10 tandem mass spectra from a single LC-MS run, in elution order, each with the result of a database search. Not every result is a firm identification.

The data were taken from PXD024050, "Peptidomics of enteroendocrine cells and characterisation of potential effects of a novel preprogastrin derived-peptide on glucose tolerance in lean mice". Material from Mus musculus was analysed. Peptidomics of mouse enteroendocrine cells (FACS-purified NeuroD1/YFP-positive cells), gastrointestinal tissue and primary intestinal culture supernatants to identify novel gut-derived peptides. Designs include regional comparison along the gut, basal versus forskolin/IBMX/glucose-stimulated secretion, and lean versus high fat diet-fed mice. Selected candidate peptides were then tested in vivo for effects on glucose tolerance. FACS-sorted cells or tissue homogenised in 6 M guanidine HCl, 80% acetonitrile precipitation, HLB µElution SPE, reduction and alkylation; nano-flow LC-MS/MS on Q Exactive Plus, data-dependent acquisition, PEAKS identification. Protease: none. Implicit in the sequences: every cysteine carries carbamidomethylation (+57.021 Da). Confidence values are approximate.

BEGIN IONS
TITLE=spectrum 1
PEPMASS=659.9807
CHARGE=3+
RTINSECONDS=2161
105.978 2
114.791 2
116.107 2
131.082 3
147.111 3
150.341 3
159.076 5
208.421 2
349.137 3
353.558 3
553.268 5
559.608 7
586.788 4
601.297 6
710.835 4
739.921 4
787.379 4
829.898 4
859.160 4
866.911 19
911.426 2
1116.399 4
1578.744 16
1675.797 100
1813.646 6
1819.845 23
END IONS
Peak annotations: 131.082 = y2²⁺, 147.111 = y1, 159.076 = b2, 710.835 = y11²⁺, 829.898 = y14-NH3²⁺, 866.911 = y15²⁺, 1578.744 = y13, 1675.797 = y14, 1819.845 = y16
Suggested sequence: ASSGPGTNEDLEQRQFNK (prob. 90%)

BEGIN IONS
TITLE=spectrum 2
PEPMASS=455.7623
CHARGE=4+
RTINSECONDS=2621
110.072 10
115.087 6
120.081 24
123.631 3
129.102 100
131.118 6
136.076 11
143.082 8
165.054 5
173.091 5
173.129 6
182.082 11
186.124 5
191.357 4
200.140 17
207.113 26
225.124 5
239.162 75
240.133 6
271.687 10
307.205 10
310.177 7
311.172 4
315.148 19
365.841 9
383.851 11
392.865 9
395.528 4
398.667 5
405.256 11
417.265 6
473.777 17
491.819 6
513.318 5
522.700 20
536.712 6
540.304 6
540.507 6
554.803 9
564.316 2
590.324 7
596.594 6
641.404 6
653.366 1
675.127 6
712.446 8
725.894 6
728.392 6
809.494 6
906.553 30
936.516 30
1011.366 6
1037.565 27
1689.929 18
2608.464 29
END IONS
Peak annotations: 136.076 = Y immonium, 182.082 = y1, 225.124 = b2-NH3, 310.177 = y2, 554.803 = y10²⁺, 590.324 = y11²⁺, 641.404 = b6, 725.894 = y14²⁺, 936.516 = y8, 1037.565 = y9, 1689.929 = y16-NH3
Suggested sequence: LQKSLAAATGKQELAKY (prob. 90%)

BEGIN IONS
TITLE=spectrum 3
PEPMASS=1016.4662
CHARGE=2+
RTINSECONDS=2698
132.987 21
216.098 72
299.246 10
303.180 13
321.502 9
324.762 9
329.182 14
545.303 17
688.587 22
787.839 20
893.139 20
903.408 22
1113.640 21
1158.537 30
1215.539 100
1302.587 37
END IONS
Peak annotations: 216.098 = b2, 303.180 = y2, 329.182 = b3, 545.303 = y4, 903.408 = y7, 1158.537 = y10, 1215.539 = y11, 1302.587 = y12
Suggested sequence: SQLQDASSGPGTNEDLEQR (prob. 90%)

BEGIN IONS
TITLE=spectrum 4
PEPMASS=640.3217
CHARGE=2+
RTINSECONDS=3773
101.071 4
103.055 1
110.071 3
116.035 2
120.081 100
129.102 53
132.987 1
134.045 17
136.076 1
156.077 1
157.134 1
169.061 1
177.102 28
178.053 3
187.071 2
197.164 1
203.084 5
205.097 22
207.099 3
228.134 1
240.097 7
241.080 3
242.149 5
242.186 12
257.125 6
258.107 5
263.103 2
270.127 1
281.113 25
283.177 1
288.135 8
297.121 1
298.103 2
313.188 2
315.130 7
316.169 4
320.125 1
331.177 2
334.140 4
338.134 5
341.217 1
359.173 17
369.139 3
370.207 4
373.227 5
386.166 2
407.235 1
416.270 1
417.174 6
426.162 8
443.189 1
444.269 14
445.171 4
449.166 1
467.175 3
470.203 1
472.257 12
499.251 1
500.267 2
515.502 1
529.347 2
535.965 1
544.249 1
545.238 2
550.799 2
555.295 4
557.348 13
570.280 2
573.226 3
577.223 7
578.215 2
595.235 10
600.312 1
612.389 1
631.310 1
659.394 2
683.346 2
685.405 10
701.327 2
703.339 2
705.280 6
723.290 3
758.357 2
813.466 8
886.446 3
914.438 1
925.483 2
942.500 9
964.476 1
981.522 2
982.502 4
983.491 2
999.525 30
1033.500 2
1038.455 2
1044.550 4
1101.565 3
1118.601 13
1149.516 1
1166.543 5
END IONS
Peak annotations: 101.071 = Q immonium, 116.035 = y1-H2O, 120.081 = F immonium, 134.045 = y1, 169.061 = int EG-H2O, 177.102 = int GF-CO, 187.071 = int EG, 203.084 = int MA, 205.097 = int GF, 240.097 = int QE-H2O, 242.149 = int LQ, 242.186 = b2, 257.125 = int QQ, 258.107 = int QE, 263.103 = y2-H2O, 281.113 = y2, 297.121 = int QEG-H2O, 313.188 = int ALQ, 315.130 = int QEG, 316.169 = int MAL, 320.125 = y3-H2O, 331.177 = int KMA, 334.140 = int EGF, 338.134 = y3, 370.207 = int LQQ, 373.227 = b3, 386.166 = int QQE, 407.235 = b7²⁺, 443.189 = int QQEG, 449.166 = y4-H2O, 467.175 = y4, 499.251 = int LQQE, 500.267 = b9²⁺, 557.348 = b5, 577.223 = y5-H2O, 595.235 = y5, 631.310 = precursor-H2O²⁺, 685.405 = b6, 705.280 = y6-H2O, 723.290 = y6, 813.466 = b7, 925.483 = b8-NH3, 942.500 = b8, 981.522 = b9-H2O, 982.502 = b9-NH3, 999.525 = b9, 1038.455 = y9, 1149.516 = y10-NH3, 1166.543 = y10
Suggested sequence: IKMALQQEGFD (prob. 99%)

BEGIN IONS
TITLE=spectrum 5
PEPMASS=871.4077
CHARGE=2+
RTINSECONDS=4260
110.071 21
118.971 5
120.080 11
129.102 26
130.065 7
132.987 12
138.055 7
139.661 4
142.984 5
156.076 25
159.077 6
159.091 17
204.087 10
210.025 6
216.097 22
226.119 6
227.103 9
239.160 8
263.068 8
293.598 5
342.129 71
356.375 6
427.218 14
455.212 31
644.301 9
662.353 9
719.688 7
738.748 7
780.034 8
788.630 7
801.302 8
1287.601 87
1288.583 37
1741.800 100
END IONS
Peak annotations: nothing assigned
Suggested sequence: unknown

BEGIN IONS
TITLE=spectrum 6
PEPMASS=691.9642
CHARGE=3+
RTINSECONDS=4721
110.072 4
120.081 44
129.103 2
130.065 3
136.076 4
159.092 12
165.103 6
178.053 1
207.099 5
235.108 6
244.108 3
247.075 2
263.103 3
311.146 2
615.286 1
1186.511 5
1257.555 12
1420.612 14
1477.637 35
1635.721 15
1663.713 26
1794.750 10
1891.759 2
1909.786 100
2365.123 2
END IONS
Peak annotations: 120.081 = F immonium, 136.076 = Y immonium, 159.092 = W immonium, 165.103 = y1, 235.108 = int AY, 244.108 = int GW, 247.075 = int MD, 1186.511 = b9, 1257.555 = b10, 1420.612 = b11, 1477.637 = b12, 1635.721 = a13, 1663.713 = b13, 1794.750 = b14, 1891.759 = b15-H2O, 1909.786 = b15
Suggested sequence: RPRMEEEEEAYGWMDF-(amid) (prob. 90%)

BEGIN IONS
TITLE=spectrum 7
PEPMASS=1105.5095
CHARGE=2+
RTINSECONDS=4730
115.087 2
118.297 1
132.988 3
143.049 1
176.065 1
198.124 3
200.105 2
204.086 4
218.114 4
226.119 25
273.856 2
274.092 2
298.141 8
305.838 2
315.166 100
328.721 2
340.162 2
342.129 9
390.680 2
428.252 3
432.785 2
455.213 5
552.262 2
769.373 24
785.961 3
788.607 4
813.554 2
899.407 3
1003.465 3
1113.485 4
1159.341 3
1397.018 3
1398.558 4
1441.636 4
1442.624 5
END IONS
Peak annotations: 198.124 = int PQ-CO, 200.105 = y2-H2O, 218.114 = y2, 226.119 = int PQ, 298.141 = y3-NH3, 315.166 = y3, 340.162 = int PNQ, 342.129 = int PED, 428.252 = y4, 455.213 = int PEDL, 769.373 = y7, 899.407 = b8, 1441.636 = b13
Suggested sequence: LSEPNQTENDALEPEDLPQA (prob. 90%)

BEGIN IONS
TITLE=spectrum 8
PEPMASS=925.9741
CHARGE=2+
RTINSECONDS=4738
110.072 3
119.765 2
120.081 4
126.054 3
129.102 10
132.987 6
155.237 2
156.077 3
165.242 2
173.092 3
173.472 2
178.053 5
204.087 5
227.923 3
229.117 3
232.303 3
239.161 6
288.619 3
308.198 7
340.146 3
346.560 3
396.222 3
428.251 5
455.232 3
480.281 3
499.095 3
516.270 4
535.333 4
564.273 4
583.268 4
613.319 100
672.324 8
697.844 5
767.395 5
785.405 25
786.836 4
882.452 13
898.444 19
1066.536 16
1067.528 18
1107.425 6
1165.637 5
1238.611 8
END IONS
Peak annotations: 173.092 = int TA, 229.117 = b2, 308.198 = int LPP, 340.146 = b3-H2O, 428.251 = int KDAI, 480.281 = int PPLTA, 516.270 = y5, 583.268 = b5-H2O, 613.319 = y6, 672.324 = b6, 767.395 = b7-H2O, 785.405 = b7, 882.452 = b8, 1066.536 = y10, 1238.611 = b11
Suggested sequence: EVEKDAIPENLPPLTAD (prob. 90%)

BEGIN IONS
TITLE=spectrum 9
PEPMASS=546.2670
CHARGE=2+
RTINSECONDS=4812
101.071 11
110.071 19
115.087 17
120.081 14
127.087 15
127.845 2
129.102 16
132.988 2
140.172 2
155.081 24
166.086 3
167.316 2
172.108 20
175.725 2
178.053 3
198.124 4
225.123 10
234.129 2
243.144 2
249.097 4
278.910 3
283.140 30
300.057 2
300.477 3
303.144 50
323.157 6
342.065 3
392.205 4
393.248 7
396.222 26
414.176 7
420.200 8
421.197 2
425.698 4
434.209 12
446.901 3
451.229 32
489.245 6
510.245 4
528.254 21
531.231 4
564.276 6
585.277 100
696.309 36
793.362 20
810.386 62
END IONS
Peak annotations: 101.071 = Q immonium, 110.071 = H immonium, 120.081 = F immonium, 127.087 = int GP-CO, 155.081 = int GP, 166.086 = y1, 225.123 = b2, 283.140 = int GPQ, 303.144 = y2, 396.222 = int LGPQ, 414.176 = y3-NH3, 420.200 = int GPQH, 425.698 = y8-NH3²⁺, 434.209 = y8²⁺, 489.245 = b5-H2O, 510.245 = y4-H2O, 528.254 = y4, 564.276 = b6, 585.277 = y5, 696.309 = y6-NH3, 793.362 = y7-NH3, 810.386 = y7
Suggested sequence: (pyro)-QLGPQGPQHF (prob. 95%)

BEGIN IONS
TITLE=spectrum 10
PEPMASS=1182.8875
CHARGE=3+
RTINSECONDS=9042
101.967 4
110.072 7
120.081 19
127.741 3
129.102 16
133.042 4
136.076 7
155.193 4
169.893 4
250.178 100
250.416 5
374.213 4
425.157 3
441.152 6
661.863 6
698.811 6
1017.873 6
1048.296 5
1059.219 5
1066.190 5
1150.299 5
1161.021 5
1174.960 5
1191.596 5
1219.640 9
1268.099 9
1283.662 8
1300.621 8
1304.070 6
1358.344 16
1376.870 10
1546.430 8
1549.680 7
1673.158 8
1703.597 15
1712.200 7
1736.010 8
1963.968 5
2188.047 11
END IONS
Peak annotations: nothing assigned
Suggested sequence: unassigned